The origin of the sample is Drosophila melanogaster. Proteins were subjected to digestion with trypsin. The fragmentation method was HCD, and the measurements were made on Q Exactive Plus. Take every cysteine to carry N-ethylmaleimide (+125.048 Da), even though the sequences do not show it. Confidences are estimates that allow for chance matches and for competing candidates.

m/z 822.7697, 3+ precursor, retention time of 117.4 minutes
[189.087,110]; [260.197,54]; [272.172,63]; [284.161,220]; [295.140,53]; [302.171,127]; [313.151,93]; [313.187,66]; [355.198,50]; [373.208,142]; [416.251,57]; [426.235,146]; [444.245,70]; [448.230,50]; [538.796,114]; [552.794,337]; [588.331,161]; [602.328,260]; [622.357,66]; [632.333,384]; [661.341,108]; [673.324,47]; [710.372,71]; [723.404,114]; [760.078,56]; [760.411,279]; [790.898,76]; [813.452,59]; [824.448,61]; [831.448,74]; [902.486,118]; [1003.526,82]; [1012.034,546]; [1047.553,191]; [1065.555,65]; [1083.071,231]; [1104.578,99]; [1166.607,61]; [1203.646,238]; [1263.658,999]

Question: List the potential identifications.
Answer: TSIAAPSKPNHVPTNEVTSFQLK - 99%

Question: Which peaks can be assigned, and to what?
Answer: b2 = 189.09; y2 = 260.20; b3-H2O = 284.16; internal PTN-H2O = 295.14; b3 = 302.17; internal PTN = 313.15; internal PSK = 313.19; b4-H2O = 355.20; b4 = 373.21; a5 = 416.25; b5-H2O = 426.24; b5 = 444.25; internal PNHV = 448.23; b11++ = 552.79; b12++ = 602.33; y5 = 622.36; y11++ = 632.33; internal PSKPNH = 661.34; y6 = 723.40; y21+++ = 760.08; y18-NH3++ = 1003.53; y18++ = 1012.03; y19++ = 1047.55; y9 = 1065.56; y20++ = 1083.07; b11 = 1104.58; y10 = 1166.61; b12 = 1203.65; y11 = 1263.66